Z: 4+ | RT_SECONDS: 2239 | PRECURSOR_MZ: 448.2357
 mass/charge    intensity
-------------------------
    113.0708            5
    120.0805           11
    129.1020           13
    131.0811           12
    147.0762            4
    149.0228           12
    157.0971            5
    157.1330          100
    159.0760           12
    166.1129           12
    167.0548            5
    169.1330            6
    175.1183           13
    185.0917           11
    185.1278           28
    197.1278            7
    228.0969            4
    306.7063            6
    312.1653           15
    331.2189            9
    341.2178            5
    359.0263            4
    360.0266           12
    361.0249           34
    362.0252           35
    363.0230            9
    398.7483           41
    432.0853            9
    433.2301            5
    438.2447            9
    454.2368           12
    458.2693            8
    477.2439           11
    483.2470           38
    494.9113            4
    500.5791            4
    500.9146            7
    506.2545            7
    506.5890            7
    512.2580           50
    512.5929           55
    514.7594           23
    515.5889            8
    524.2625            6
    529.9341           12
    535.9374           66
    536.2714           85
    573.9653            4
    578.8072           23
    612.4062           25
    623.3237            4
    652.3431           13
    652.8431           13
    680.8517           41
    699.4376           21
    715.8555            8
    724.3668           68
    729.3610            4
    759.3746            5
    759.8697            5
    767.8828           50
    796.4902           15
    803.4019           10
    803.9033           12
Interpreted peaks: 120.0805 Imm-F | 131.0811 internal AS-CO | 157.1330 a2 | 159.0760 internal AS | 166.1129 y2++ | 175.1183 y1 | 185.1278 b2 | 312.1653 y4++ | 331.2189 y2 | 433.2301 y6++ | 454.2368 y10+++ | 483.2470 y11+++ | 512.2580 y12+++ | 512.5929 y12+++ iso1 | 514.7594 y7++ | 535.9374 y13+++ | 536.2714 y13+++ iso1 | 578.8072 y8++ | 623.3237 y4 | 652.3431 y9++ | 652.8431 y9++ iso1 | 680.8517 y10++ | 715.8555 y11-NH3++ | 724.3668 y11++ | 759.3746 y12-NH3++ | 759.8697 y12-NH3++ iso1 | 767.8828 y12++ | 803.4019 y13++ | 803.9033 y13++ iso1
Putative IDs:
* ALASSGFKYLEYERR	0.99
Molecular formula: C81H124N22O24
Theoretical neutral mass: 1788.9159 Da
Matched intensity: 68%
Bond coverage: 11 of 14
Source protein: Interferon regulatory factor 2-binding protein 1 (IRF2BP1, Q8IU81)
Species: Homo sapiens
Observed mass: 1788.914 Da

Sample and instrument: Biological source: Homo sapiens. Proteins were proteolysed with trypsin. The fragments were produced by HCD.